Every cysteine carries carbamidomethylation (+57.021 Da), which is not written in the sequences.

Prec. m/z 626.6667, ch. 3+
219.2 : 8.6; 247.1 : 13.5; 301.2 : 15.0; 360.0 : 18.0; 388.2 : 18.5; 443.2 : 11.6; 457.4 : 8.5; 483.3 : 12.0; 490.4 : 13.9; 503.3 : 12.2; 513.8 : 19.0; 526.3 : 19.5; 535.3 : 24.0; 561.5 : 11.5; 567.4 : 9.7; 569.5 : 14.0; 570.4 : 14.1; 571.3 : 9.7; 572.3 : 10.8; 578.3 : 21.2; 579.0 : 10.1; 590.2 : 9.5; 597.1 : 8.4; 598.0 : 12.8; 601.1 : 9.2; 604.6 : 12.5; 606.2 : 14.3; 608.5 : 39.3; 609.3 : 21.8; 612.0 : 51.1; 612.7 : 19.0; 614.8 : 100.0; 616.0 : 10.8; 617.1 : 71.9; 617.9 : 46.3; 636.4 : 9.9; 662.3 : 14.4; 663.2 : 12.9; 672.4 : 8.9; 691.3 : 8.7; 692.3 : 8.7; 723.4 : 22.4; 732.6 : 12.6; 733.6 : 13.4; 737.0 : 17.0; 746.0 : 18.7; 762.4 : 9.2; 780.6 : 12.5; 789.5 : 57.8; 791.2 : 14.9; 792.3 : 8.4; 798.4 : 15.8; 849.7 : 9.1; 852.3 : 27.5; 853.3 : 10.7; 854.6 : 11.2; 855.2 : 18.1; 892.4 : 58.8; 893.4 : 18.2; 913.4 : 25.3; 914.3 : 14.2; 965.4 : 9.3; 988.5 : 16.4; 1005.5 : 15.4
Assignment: KELISADGVIESTFSPGK (confidence 99%)
Formula: C83H136N20O29
Monoisotopic mass: 1876.9782 Da
Intensity explained: 29%
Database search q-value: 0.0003
Protein: Lipoxygenase (KP509_04G085100, A0A8T2UYV8)
Species: Ceratopteris richardii
Order not shown by the fragments: K1-D7, G8-V9, P16-K18
What each peak is: 301.2: y(3) | 388.2: y(4) | 535.3: y(5) | 636.4: y(6) | 723.4: y(7) | 852.3: y(8) | 965.4: y(9) | 483.3: y(9)++ | 561.5: y(11)++ | 913.4: b(9) | 457.4: b(9)++ | 513.8: b(10)++ | 578.3: b(11)++ | 672.4: b(13)++ | 789.5: b(15)++ | 569.5: b(11)-H2O++ | 737.0: b(14)-H2O++ | 780.6: b(15)-H2O++ | 853.3: y(8) M+1 | 914.3: b(9) M+1

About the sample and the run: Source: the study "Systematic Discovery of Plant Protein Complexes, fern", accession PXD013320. Species: Ceratopteris richardii. Experimental condition: run type: fraction series; material: frond extract; extract: native extract, size exclusion chromatography. The proteins underwent trypsin digestion. Acquisition was done on Orbitrap Fusion. Expect fragment mass errors of up to 0.5 m/z.